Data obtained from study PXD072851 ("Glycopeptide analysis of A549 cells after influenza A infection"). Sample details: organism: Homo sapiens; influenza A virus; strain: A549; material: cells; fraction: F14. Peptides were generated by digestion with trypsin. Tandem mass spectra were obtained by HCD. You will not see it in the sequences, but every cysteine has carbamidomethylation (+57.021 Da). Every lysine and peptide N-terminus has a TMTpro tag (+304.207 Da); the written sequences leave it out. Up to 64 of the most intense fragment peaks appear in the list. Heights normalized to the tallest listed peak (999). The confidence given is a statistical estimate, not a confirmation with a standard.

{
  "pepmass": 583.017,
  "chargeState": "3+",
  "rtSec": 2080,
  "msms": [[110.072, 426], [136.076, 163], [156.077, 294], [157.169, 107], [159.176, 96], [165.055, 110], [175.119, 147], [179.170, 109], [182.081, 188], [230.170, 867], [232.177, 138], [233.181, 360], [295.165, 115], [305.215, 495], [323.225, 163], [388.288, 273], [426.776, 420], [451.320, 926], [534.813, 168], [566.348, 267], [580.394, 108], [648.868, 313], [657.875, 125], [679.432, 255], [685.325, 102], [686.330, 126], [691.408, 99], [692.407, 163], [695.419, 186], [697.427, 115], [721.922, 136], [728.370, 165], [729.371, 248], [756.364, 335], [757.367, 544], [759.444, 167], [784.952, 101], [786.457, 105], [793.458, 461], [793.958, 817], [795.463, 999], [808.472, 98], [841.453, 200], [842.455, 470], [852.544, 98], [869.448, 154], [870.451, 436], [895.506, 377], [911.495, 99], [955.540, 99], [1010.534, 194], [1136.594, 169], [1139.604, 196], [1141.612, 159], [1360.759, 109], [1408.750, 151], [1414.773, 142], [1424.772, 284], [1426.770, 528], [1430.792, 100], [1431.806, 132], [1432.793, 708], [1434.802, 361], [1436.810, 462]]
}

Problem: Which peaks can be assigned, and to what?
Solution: y1 +K = 451.320, y2 +D = 566.348, y3 +L = 679.432, y4 +E = 808.472, y5 +S = 895.506, y6 +D = 1010.534, b2 +KD = 852.544, b2^2+ = 426.776, b4^2+ +SE = 534.813, b6^2+ +LD = 648.868, intact tag = 305.215

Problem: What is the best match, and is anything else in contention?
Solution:
- KDSELDK (0.99)

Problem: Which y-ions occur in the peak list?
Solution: y1, y2, y3, y4, y5 and y6.